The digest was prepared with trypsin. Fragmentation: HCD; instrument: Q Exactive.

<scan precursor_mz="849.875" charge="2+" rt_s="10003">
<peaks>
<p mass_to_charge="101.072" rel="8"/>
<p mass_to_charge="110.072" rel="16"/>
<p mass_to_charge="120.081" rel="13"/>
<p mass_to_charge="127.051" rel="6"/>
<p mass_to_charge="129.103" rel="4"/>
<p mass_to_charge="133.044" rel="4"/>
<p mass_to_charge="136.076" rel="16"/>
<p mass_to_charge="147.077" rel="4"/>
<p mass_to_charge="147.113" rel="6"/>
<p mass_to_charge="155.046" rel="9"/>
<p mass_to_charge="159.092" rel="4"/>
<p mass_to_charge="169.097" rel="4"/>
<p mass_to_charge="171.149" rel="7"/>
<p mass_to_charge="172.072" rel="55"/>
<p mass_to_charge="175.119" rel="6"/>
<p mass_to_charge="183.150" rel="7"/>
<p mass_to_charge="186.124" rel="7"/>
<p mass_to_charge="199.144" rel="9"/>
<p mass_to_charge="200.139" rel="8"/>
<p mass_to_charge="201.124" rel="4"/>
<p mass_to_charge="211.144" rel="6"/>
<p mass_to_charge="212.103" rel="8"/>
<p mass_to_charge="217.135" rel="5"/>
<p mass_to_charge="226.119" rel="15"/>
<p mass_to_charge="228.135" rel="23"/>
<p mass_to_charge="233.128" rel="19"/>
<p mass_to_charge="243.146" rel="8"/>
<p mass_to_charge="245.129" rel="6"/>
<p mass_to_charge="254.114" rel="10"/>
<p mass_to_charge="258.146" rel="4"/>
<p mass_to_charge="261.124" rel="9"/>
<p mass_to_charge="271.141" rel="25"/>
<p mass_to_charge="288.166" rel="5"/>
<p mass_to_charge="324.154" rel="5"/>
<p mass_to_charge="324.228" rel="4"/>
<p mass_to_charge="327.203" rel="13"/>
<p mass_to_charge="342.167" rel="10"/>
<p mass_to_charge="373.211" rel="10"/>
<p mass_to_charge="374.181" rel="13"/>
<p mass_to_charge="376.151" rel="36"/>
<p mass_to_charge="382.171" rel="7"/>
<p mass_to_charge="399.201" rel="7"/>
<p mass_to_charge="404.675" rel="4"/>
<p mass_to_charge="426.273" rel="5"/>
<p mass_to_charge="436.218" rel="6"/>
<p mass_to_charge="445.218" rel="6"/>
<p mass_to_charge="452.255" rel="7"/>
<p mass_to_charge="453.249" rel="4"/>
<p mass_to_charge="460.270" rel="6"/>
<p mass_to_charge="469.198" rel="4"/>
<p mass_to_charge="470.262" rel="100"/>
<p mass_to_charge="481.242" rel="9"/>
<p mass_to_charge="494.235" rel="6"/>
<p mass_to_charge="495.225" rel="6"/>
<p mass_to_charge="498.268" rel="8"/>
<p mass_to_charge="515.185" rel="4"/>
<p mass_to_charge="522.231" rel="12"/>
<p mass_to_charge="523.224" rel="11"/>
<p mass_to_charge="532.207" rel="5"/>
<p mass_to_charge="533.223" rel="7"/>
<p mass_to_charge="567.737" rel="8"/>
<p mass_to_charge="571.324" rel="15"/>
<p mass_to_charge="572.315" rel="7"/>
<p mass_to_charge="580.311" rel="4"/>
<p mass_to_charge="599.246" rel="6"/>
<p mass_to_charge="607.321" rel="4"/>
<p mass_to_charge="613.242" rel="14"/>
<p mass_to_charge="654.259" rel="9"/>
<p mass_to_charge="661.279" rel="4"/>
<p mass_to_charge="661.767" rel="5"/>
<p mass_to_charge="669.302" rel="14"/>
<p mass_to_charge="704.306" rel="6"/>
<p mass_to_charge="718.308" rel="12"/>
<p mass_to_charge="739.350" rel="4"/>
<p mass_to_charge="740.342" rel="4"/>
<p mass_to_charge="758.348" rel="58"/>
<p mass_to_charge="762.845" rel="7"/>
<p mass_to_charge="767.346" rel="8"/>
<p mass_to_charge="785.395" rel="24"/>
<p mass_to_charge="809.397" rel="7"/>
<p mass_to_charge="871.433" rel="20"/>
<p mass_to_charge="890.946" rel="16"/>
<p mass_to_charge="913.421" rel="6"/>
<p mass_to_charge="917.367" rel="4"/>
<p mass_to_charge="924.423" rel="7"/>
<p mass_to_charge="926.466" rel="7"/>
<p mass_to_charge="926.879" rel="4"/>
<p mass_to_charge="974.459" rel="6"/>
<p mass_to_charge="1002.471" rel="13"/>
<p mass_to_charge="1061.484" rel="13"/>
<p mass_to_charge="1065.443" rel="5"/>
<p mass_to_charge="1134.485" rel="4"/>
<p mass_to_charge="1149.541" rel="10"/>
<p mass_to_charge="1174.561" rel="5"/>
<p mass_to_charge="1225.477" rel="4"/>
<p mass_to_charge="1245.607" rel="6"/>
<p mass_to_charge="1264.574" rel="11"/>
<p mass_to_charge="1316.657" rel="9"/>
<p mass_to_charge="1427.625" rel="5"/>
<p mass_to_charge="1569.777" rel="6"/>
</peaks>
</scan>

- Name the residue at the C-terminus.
  A = alanine.

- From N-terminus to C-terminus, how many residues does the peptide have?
  The peptide is 15 residues long.

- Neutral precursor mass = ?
  Taking the proton mass 1.00728 off the m/z and then multiplying by 2 gives 1697.735 Da.

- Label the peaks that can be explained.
  y3 +HFA at 374.181, y4 +A at 445.218, y7 +PSE at 758.348, y8 +L at 871.433, y8++ at 436.218, y9 +M at 1002.471, y10 +F at 1149.541, y11 +D at 1264.574, y12 +Y at 1427.625, y13++ +P at 762.845, y7-H2O at 740.342, b3-H2O at 254.114, b5-H2O at 532.207, a2 at 147.077, int. PYD at 376.151, int. PSEAH at 522.231, int. PYDFM at 654.259, int. PSEAHF at 669.302, int. PYDFML at 767.346, imm(H) at 110.072, imm(F) at 120.081, imm(Y) at 136.076

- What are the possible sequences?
  SSPYDFMLPSEAHFA, high, 99%

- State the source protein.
  Thiosulfate sulfurtransferase (TST, P25324, Gallus gallus), residues 67 to 81.

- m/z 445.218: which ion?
  m/z 445.218 is labelled y4, which refers to the last 4 residues (AHFA), charge 1+.

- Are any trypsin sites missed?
  There are none.

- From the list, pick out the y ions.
  y3, y4, y7, y8, y9, y10, y11, y12 and y13.